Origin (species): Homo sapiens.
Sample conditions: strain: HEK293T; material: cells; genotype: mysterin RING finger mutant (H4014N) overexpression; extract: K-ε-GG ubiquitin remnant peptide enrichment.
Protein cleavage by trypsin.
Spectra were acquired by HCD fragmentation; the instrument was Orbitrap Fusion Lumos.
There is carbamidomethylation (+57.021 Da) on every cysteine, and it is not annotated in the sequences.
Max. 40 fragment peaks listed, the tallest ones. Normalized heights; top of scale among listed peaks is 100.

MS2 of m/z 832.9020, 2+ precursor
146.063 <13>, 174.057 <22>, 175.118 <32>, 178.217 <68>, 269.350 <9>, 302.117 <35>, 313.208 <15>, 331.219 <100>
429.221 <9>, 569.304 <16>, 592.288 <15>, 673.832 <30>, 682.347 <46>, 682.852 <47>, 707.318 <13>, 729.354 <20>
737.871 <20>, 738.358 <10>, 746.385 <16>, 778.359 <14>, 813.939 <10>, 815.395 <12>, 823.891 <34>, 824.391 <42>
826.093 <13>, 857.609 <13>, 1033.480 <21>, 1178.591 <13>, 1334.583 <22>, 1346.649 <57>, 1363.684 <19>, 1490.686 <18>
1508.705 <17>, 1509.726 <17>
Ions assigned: 175.118 = y1, 331.219 = y2, 1363.684 = y10, 682.347 = y10++, 746.385 = y11++, 174.057 = b1, 302.117 = b2, 1334.583 = b10, 1490.686 = b11, 313.208 = y2-H2O, 429.221 = y3-NH3, 592.288 = y4-NH3, 778.359 = y5-NH3, 1346.649 = y10-NH3, 673.832 = y10-NH3++, 737.871 = y11-NH3++, 146.063 = a1, 823.891 = precursor-H2O++, 824.391 = precursor-NH3++, 569.304 = PASAK(+114.04) internal, 707.318 = K(+114.04)WYD internal, 682.852 = y10++ isotope
Suggested sequence: (+42.01)-MQPASAK(+114.04)WYDRR
Confidence: fairly high
Theoretical neutral mass: 1663.7889 Da | Error: +0.3 ppm | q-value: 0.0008 | Source protein: Prostaglandin E synthase 3 (PTGES3, Q15185) | Taxon: Homo sapiens | Measured neutral mass: 1663.789 Da | Residues the ladder does not order: P3-D10